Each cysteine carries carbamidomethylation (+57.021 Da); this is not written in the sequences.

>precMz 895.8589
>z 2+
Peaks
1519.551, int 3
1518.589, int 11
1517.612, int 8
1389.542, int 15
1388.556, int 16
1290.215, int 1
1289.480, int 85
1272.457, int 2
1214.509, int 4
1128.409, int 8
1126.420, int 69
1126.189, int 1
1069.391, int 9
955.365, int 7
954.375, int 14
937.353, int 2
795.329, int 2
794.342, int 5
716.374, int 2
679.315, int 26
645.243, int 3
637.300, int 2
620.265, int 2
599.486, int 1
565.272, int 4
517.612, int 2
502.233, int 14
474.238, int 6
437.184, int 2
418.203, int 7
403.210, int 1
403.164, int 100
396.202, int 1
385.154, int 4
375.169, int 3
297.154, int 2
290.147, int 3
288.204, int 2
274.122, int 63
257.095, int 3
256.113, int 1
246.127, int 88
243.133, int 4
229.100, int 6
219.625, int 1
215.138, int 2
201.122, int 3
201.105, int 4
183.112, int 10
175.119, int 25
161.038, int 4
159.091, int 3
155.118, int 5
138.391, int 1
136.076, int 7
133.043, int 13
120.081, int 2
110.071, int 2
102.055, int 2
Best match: CLEVYGDCDNFQDR (99%)
Mods: only the fixed ones
Chemical formula: C73H107N21O28S2
Bonds covered: 12 of 13
Protein match: Gamma-crystallin N-B (crygnb, Q6DGY7)
Taxon: Danio rerio
Residues whose order the peaks leave open: C1-L2
Peak labels: 102.055 -> Imm-E, 120.081 -> Imm-F, 133.043 -> a1, 136.076 -> Imm-Y, 175.119 -> y1, 215.138 -> LE-CO internal, 243.133 -> LE internal, 246.127 -> a2, 256.113 -> b2-H2O, 274.122 -> b2, 290.147 -> y2, 375.169 -> a3, 385.154 -> b3-H2O, 403.164 -> b3, 418.203 -> y3, 474.238 -> a4, 502.233 -> b4, 565.272 -> y4, 645.243 -> y10^2, 679.315 -> y5, 794.342 -> y6, 937.353 -> y7-NH3, 954.375 -> y7, 1069.391 -> y8, 1126.420 -> y9, 1272.457 -> y10-NH3, 1289.480 -> y10, 1388.556 -> y11

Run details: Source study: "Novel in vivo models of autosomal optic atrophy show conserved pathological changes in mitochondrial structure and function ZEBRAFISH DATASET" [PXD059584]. Sample from Danio rerio. Experimental condition: material: larval heads. Cleavage enzyme: trypsin. What were the spectra measured on? Q Exactive. Fragment m/z values are singly charged equivalents where a charge could be assigned, and as recorded otherwise.